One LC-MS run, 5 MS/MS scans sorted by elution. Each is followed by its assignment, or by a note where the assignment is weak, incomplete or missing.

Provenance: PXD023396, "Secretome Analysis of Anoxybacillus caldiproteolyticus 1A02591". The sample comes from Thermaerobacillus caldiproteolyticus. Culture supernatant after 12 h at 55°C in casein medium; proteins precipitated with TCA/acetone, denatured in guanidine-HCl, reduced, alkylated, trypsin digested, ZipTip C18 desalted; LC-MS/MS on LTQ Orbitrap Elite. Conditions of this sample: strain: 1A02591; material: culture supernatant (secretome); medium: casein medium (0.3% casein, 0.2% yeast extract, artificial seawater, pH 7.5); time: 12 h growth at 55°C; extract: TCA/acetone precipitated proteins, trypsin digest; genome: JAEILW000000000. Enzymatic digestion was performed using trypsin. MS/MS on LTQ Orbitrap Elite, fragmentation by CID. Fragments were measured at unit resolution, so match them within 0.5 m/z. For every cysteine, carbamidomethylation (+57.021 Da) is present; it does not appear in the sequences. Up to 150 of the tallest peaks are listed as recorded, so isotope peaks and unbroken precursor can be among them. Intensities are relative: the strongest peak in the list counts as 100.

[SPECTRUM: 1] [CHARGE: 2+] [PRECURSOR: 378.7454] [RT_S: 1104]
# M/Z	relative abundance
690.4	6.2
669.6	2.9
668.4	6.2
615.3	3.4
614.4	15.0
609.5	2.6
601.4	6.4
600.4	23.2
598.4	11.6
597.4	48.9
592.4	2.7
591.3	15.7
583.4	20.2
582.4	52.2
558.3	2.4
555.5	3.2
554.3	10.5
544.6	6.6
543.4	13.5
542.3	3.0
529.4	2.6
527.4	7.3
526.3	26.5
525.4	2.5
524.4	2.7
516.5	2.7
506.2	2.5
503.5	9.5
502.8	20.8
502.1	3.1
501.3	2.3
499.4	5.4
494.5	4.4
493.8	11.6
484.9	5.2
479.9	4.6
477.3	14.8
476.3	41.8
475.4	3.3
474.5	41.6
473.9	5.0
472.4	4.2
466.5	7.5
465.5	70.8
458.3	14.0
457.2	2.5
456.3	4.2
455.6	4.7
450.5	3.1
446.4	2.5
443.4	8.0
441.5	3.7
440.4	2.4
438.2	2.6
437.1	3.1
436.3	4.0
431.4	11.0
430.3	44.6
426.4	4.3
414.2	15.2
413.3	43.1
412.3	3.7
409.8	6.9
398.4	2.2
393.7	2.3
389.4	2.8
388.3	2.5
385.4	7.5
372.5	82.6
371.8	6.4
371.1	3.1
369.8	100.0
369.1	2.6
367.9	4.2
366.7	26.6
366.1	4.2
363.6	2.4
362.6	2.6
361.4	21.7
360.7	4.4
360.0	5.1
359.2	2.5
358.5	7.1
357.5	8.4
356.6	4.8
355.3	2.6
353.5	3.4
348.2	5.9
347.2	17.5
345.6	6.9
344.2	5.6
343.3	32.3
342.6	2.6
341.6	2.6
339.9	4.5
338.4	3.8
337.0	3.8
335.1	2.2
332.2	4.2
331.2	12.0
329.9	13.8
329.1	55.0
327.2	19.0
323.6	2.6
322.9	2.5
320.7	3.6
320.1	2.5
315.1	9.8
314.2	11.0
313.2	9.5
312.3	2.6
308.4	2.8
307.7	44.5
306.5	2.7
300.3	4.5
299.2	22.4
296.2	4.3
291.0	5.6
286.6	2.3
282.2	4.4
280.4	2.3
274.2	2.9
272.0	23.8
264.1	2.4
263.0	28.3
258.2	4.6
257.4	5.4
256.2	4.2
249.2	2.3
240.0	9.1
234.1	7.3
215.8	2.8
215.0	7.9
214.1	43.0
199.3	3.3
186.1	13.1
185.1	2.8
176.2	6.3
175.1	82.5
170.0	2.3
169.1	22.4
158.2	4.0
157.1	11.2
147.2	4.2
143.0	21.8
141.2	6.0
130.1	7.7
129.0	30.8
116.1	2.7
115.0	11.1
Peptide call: AAAIVRR (confidence 0.90)
Modifications: none
Calculated mass: 755.4766 Da
Backbone bonds with an ion: 6 of 6
Protein's organism: Thermaerobacillus caldiproteolyticus
Measured neutral mass: 755.476 Da
Annotation: a2 115.0, b2 143.0, y1-H2O 157.1, y1 175.1, a3 186.1, b3 214.1, y5++ 307.7, y2-H2O 313.2, y2-NH3 314.2, b4 327.2, y2 331.2, y6++ 343.3, precursor-H2O++ 369.8, y3 430.3, y3 isotope 431.4, y4-NH3 526.3, y4-NH3 isotope 527.4, y4 543.4, b6 582.4, b6 isotope 583.4, y5 614.4, y5 isotope 615.3

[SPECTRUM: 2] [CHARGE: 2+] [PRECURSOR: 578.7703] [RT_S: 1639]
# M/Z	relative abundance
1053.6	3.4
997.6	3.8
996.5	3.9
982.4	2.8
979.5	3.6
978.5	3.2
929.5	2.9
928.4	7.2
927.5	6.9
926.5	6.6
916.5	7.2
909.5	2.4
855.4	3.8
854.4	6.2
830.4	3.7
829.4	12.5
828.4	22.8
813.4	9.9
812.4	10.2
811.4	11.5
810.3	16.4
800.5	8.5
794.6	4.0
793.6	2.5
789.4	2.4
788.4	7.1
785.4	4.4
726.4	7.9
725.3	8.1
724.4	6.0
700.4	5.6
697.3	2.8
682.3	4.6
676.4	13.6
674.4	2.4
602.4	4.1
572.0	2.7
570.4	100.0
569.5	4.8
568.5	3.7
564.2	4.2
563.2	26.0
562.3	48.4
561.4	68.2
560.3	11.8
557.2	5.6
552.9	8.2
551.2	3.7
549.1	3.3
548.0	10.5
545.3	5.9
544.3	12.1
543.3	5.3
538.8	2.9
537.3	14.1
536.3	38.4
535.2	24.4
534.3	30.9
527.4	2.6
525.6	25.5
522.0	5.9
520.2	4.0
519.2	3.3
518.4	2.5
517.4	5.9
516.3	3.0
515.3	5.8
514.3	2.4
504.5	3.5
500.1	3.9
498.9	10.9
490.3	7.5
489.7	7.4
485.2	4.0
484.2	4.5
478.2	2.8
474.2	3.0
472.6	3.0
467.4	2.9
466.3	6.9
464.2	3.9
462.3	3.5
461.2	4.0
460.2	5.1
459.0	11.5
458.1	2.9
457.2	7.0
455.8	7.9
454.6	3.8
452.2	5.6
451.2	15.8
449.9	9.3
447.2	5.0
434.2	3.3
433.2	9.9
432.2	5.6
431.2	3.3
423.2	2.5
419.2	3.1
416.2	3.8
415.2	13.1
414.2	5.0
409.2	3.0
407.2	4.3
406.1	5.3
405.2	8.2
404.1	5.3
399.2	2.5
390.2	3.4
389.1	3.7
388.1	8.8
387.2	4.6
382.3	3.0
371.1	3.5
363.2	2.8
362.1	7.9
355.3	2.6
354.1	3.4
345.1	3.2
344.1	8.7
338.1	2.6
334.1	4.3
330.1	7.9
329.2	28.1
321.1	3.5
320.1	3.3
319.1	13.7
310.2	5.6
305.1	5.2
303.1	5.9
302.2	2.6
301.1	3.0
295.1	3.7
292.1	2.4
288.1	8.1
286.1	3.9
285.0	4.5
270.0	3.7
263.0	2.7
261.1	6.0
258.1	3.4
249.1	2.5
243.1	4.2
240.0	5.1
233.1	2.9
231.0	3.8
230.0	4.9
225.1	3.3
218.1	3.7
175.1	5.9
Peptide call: no peptide assigned
Measured neutral mass: 1155.526 Da

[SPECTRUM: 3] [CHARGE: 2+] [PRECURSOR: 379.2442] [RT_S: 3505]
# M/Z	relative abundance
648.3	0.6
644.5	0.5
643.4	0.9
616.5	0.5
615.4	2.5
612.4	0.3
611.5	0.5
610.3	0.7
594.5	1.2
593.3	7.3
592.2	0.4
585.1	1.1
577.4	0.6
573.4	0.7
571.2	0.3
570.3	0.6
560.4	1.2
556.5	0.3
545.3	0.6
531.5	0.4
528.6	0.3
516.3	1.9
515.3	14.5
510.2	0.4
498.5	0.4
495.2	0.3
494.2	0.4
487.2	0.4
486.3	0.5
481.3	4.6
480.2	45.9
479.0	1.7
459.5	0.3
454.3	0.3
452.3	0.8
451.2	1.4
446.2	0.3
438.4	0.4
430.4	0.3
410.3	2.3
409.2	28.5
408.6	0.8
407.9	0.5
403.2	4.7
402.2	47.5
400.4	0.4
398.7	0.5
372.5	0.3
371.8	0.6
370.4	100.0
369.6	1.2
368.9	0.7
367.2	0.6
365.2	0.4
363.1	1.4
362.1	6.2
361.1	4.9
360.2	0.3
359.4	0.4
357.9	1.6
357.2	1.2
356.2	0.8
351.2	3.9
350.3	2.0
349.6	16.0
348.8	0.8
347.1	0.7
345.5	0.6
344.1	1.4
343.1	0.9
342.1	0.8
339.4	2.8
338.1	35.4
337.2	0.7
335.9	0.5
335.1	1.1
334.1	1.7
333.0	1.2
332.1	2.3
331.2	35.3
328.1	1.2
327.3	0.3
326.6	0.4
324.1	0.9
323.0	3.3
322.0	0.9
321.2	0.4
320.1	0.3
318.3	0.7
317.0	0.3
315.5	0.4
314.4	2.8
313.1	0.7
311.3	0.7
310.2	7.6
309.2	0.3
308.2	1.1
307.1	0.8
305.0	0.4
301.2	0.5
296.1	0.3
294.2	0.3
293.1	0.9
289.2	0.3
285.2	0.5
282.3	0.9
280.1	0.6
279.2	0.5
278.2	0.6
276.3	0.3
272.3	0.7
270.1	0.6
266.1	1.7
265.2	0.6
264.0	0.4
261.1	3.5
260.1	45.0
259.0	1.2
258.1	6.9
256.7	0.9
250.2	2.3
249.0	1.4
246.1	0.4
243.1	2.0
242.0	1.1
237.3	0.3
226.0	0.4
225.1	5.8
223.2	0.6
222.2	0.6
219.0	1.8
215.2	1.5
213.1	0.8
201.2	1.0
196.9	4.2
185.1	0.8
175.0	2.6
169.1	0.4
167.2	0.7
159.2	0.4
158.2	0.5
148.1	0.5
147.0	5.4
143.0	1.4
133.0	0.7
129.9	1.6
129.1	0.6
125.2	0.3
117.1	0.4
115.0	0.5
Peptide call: EIIAALK (confidence 0.90)
Modifications: none
Calculated mass: 756.4745 Da
Backbone bonds with an ion: 5 of 6
Measured neutral mass: 756.474 Da
Annotation: y1 147.0, b2-H2O 225.1, y2 260.1, y3 331.2, b3-H2O 338.1, precursor-H2O++ 370.4, y4 402.2, y4 isotope 403.2, b4-H2O 409.2, b4-H2O isotope 410.3, b5-H2O 480.2, b5-H2O isotope 481.3, y5 515.3, y5 isotope 516.3, b6-H2O 593.3

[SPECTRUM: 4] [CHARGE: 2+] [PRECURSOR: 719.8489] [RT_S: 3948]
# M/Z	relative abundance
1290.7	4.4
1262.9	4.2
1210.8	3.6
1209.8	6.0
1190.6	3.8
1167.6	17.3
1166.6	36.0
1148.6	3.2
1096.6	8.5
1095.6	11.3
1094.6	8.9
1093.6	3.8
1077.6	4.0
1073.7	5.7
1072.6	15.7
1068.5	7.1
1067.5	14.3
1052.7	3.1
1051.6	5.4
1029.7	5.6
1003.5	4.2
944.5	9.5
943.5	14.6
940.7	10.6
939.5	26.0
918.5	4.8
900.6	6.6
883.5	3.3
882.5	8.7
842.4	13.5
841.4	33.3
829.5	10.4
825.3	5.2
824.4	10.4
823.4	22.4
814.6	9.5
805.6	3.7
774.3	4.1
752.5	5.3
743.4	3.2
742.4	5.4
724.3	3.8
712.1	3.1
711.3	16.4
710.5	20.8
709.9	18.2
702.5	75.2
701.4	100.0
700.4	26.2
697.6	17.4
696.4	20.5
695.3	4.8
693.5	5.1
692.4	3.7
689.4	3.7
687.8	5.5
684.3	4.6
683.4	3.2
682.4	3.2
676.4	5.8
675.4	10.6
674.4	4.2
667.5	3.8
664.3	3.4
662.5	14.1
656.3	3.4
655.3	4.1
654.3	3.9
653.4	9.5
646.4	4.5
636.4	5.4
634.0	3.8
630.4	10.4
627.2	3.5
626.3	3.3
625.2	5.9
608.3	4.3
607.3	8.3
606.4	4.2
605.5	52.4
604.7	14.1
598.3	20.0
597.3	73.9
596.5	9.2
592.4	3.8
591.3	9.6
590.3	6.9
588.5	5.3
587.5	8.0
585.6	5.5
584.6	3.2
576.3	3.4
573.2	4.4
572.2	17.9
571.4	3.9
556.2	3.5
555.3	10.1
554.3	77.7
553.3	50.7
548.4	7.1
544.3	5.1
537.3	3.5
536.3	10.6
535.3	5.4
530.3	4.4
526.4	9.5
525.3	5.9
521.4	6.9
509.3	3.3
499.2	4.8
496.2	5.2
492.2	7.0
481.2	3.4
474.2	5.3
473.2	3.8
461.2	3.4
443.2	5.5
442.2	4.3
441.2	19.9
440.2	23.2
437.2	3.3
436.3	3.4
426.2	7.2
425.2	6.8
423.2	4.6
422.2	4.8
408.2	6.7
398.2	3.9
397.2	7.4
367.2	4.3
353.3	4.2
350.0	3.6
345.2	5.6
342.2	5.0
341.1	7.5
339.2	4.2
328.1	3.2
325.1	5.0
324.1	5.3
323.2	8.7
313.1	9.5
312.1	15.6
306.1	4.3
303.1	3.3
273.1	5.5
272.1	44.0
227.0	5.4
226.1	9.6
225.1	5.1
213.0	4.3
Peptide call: DNHEELNLEGLR (confidence 0.98)
Modifications: none
Calculated mass: 1437.6848 Da
Backbone bonds with an ion: 9 of 11
Protein's organism: Thermaerobacillus caldiproteolyticus
Measured neutral mass: 1437.683 Da
Annotation: b2-NH3 213.0, a3 339.2, y3 345.2, b3-NH3 350.0, b3 367.2, y4 474.2, b4 496.2, y5 587.5, a5 597.3, y10++ 605.5, b5-H2O 607.3, b5 625.2, y11++ 662.5, y6 701.4, y7 814.6, y8 943.5, y8 isotope 944.5, y9 1072.6, y9 isotope 1073.7, b9 1094.6

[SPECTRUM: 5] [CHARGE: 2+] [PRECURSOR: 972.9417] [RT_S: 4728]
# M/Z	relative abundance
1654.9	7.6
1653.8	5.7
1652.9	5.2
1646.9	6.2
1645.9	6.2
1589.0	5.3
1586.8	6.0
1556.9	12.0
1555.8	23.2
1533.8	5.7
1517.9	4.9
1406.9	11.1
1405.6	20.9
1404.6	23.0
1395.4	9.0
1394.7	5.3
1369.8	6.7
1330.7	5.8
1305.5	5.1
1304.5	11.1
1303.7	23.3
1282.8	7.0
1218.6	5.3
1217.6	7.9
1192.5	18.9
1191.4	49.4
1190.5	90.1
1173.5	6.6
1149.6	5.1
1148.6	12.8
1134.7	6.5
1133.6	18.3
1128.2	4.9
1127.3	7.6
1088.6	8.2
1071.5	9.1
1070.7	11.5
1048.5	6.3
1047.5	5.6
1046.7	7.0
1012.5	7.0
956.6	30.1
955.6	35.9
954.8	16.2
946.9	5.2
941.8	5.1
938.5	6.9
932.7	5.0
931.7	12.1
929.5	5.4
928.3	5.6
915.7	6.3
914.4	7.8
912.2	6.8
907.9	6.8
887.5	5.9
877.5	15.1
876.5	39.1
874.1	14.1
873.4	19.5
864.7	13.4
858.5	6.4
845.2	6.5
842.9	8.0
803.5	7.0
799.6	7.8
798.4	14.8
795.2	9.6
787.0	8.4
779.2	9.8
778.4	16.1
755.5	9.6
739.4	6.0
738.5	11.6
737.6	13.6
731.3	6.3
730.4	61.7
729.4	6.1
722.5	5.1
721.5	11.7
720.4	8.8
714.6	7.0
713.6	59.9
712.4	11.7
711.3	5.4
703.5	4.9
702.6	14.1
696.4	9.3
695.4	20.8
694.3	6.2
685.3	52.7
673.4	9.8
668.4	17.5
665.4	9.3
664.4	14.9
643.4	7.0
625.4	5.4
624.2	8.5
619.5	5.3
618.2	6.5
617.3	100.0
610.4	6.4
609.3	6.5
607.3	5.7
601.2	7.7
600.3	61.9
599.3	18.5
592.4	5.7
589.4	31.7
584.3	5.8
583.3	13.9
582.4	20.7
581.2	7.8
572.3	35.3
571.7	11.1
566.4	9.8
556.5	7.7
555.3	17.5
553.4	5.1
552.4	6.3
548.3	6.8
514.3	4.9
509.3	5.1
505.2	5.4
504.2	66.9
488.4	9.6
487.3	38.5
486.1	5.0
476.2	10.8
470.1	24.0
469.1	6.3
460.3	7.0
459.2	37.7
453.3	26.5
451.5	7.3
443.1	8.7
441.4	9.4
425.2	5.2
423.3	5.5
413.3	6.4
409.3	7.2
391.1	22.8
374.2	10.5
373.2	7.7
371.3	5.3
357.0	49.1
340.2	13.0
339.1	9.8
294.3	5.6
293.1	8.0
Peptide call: NGQLQTLGSDQCSFDFK (confidence 0.90)
Modifications: only the fixed ones
Calculated mass: 1943.8683 Da
Backbone bonds with an ion: 9 of 16
Protein's organism: Thermaerobacillus caldiproteolyticus
Measured neutral mass: 1943.869 Da
Annotation: y3 409.3, b4 413.3, b6-H2O 624.2, y5 643.4, b7-H2O 737.6, b7 755.5, y6 803.5, y7-NH3 914.4, y9 1133.6, y9 isotope 1134.7, y10-NH3 1173.5, y10 1190.5, y10 isotope 1191.4, y11 1303.7, y12 1404.6, y12 isotope 1405.6, y14 1645.9, y14 isotope 1646.9